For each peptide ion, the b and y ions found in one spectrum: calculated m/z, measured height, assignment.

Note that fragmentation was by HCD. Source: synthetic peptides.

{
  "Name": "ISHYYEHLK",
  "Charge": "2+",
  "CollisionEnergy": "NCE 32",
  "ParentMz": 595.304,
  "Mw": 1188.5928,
  "mass": [147.113, 201.123, 260.197, 338.182, 397.256, 465.709, 495.246, 501.246, 522.251, 526.298, 538.762, 664.309, 689.362, 793.352, 852.425, 930.410, 989.484, 1043.495, 1076.516],
  "y": [23, 6, 23, 25, 20, 27, 100, 7, 4, 9, 56, 3, 26, 10, 49, 10, 9, 2, 6],
  "annotation": ["y1", "b2", "y2", "b3", "y3", "b7(2+)", "y7(2+)", "b4", "b8(2+)", "y4", "y8(2+)", "b5", "y5", "b6", "y6", "b7", "y7", "b8", "y8"]
}

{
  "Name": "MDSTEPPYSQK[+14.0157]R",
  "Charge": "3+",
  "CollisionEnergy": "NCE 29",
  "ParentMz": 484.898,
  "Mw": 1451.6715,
  "mass": [175.119, 247.075, 334.107, 396.722, 445.248, 509.769, 532.320, 560.293, 603.809, 661.323, 695.383, 792.436, 889.489, 1018.532],
  "y": [5, 15, 2, 9, 100, 7, 2, 7, 32, 31, 2, 13, 27, 2],
  "annotation": ["y1", "b2", "b3", "y6(2+)", "y7(2+)", "y8(2+)", "y4", "y9(2+)", "y10(2+)", "y11(2+)", "y5", "y6", "y7", "y8"]
}

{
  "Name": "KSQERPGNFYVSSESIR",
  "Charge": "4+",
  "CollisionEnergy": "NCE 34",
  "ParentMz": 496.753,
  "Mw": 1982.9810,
  "mass": [175.119, 216.134, 288.203, 296.158, 339.674, 375.235, 449.230, 504.278, 522.765, 590.292, 591.310, 604.296, 629.337, 653.831, 678.342, 697.347, 777.410, 783.411, 897.454, 1044.522, 1207.585],
  "y": [24, 2, 6, 2, 2, 39, 33, 31, 100, 43, 50, 53, 3, 12, 85, 2, 17, 1, 5, 5, 2],
  "annotation": ["y1", "b2", "y2", "y5(2+)", "y6(2+)", "y3", "b8(2+)", "y4", "b9(2+)", "y15(3+)", "y5", "b10(2+)", "b5", "b11(2+)", "y6", "b12(2+)", "y7", "b7", "b8", "b9", "b10"]
}

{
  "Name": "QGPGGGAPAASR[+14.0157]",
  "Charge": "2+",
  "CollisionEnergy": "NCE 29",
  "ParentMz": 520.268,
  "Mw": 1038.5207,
  "mass": [186.087, 189.135, 276.167, 283.140, 340.162, 347.204, 397.183, 418.241, 427.728, 456.238, 515.294, 525.242, 586.331, 643.352, 700.374, 757.395, 854.448, 911.469],
  "y": [6, 3, 7, 3, 12, 5, 4, 3, 100, 14, 99, 2, 14, 30, 28, 24, 23, 5],
  "annotation": ["b2", "y1", "y2", "b3", "b4", "y3", "b5", "y4", "y10(2+)", "y11(2+)", "y5", "b7", "y6", "y7", "y8", "y9", "y10", "y11"]
}

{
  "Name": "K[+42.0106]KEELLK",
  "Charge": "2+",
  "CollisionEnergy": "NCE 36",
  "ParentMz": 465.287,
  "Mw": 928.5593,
  "mass": [147.113, 260.197, 279.150, 299.208, 373.281, 380.234, 428.250, 502.324, 557.293, 631.366, 670.377, 759.461, 783.461],
  "y": [100, 38, 2, 33, 12, 2, 17, 8, 42, 34, 46, 26, 10],
  "annotation": ["y1", "y2", "b4(2+)", "b2", "y3", "y6(2+)", "b3", "y4", "b4", "y5", "b5", "y6", "b6"]
}

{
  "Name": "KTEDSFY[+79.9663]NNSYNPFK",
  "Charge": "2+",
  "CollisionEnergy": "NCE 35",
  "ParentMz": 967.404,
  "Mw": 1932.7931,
  "mass": [147.113, 230.150, 294.181, 359.193, 391.234, 474.219, 505.277, 633.737, 668.340, 708.320, 755.372, 869.415, 951.350, 983.458, 1373.556],
  "y": [26, 4, 39, 5, 100, 13, 24, 6, 6, 7, 5, 6, 6, 8, 5],
  "annotation": ["y1", "b2", "y2", "b3", "y3", "b4", "y4", "b10(2+)", "y5", "b6", "y6", "y7", "b7", "y8", "y10"]
}

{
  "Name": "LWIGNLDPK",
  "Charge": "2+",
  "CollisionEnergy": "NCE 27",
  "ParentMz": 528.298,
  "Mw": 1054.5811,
  "mass": [147.113, 244.166, 300.171, 359.193, 378.716, 413.255, 470.276, 471.756, 586.320, 643.341, 756.425, 812.430, 942.504],
  "y": [2, 59, 97, 3, 1, 5, 1, 6, 3, 47, 100, 4, 9],
  "annotation": ["y1", "y2", "b2", "y3", "y7(2+)", "b3", "b4", "y8(2+)", "y5", "y6", "y7", "b7", "y8"]
}

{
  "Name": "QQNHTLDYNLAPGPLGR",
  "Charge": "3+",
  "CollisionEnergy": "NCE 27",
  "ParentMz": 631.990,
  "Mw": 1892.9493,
  "mass": [221.642, 298.679, 334.198, 419.196, 442.277, 499.299, 500.728, 557.749, 596.352, 614.291, 649.810, 667.389, 722.358, 780.473, 837.385, 1000.448, 1114.491, 1227.575, 1298.612],
  "y": [2, 25, 3, 1, 3, 6, 4, 35, 100, 11, 2, 15, 1, 3, 2, 3, 7, 1, 3],
  "annotation": ["y4(2+)", "y6(2+)", "y7(2+)", "b7(2+)", "y4", "y5", "b8(2+)", "b9(2+)", "y6", "b10(2+)", "b11(2+)", "y7", "b6", "y8", "b7", "b8", "b9", "b10", "b11"]
}

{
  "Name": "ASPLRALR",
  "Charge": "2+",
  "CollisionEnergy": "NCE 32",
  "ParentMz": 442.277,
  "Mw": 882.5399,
  "mass": [159.076, 175.119, 288.203, 359.240, 363.243, 406.759, 515.341, 525.314, 596.352, 628.425, 709.436, 725.478],
  "y": [38, 100, 5, 31, 78, 25, 4, 13, 13, 4, 64, 13],
  "annotation": ["b2", "y1", "y2", "y3", "y6(2+)", "y7(2+)", "y4", "b5", "b6", "y5", "b7", "y6"]
}

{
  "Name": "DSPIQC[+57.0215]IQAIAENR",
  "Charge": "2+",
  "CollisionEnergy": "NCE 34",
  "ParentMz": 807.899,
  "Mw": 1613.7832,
  "mass": [175.119, 203.066, 289.162, 300.119, 413.203, 418.204, 489.242, 541.262, 602.326, 673.363, 701.292, 706.869, 801.421, 914.505, 1074.536, 1202.595, 1315.679, 1412.731],
  "y": [15, 2, 33, 19, 10, 14, 56, 4, 25, 45, 4, 12, 72, 50, 100, 79, 14, 3],
  "annotation": ["y1", "b2", "y2", "b3", "b4", "y3", "y4", "b5", "y5", "y6", "b6", "y12(2+)", "y7", "y8", "y9", "y10", "y11", "y12"]
}